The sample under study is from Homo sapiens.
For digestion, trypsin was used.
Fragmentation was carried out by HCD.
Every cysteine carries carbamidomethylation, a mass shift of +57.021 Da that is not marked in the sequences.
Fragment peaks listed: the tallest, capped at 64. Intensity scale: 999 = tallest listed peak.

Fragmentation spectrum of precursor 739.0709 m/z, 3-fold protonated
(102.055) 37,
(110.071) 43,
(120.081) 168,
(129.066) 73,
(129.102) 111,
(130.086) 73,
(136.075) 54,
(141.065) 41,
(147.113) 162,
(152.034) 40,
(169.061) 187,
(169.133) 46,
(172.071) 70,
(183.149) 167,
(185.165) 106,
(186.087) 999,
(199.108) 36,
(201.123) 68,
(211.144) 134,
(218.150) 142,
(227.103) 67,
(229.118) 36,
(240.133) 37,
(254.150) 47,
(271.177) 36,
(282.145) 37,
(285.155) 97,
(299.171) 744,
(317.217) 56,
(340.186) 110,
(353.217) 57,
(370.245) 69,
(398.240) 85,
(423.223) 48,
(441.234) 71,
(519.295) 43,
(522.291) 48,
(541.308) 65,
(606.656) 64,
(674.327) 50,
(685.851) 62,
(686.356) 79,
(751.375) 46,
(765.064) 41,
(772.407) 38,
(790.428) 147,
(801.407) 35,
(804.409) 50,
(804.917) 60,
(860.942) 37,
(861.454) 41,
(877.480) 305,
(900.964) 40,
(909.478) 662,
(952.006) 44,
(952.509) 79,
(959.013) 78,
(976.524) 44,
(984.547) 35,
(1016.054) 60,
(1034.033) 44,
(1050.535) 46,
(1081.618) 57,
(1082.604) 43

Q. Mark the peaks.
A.
102.06 → imm. E
129.10 → y1-18
130.09 → y1-17
147.11 → y1
169.06 → b2-17
183.15 → PL-28 internal
186.09 → b2
201.12 → y2-17
211.14 → PL internal
218.15 → y2
229.12 → LD internal
271.18 → a3
282.15 → b3-17
299.17 → b3
317.22 → y3
340.19 → PLE internal
370.25 → a4
398.24 → b4
441.23 → PLET internal
519.30 → y5
772.41 → y7-18
790.43 → y7
804.41 → y14^2
804.92 → y14^2 iso1
877.48 → y16-64^2
900.96 → y16-17^2
909.48 → y16^2
959.01 → y17^2
1050.54 → y9

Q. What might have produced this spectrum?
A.
1. GQLVPLETVLDM[+15.9949]LRDAMVAK (0.90)

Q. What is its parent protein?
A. Adenylate kinase isoenzyme 1 (AK1, P00568), residues 64 to 83.